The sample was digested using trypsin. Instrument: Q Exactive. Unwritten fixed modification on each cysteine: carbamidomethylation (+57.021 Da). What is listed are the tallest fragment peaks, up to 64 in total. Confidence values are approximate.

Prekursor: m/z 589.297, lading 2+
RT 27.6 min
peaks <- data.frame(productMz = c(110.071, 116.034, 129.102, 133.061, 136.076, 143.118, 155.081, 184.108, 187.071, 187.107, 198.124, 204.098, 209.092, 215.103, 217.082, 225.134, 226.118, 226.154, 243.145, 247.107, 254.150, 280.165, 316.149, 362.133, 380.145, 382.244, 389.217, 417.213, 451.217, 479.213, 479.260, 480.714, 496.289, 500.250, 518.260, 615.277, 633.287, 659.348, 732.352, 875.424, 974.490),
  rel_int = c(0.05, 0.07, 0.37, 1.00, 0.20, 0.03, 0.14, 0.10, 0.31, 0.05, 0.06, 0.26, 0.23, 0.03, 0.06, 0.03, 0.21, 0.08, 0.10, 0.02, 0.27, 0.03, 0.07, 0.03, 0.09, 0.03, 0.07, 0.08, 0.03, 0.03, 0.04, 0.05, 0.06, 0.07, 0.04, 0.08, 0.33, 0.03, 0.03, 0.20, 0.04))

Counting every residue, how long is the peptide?
11 amino acid residues.

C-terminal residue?
Asparagine (N)

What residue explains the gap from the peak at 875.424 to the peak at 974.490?
The residue mass of valine (V) is 99.068, which matches the gap of 99.066.

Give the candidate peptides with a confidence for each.
NKPGVYTDVAN
Confidence: 0.99

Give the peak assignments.
133.061 y1 | 204.098 y2 | 243.145 b2 | 496.289 b5 | 659.348 b6 | 875.424 b8 | 974.490 b9 | 116.034 y1-NH3 | 187.071 y2-NH3 | 225.134 b2-H2O | 226.118 b2-NH3 | 479.260 b5-NH3 | 155.081 internal PG | 187.107 internal DV-CO | 215.103 internal DV | 217.082 internal TD | 226.154 internal KP | 254.150 internal PGV | 316.149 internal TDV | 362.133 internal YTD-H2O | 380.145 internal YTD | 382.244 internal KPGV | 417.213 internal PGVY | 479.213 internal VYTD | 518.260 internal PGVYT | 633.287 internal PGVYTD | 136.076 immonium Y

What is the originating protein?
Coagulation factor XII (F12, Q80YC5), residues 576 to 586.

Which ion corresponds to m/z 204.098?
At m/z 204.098 the ion is y2, which denotes the last 2 residues (AN), charge 1+.

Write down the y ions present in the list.
y1 and y2.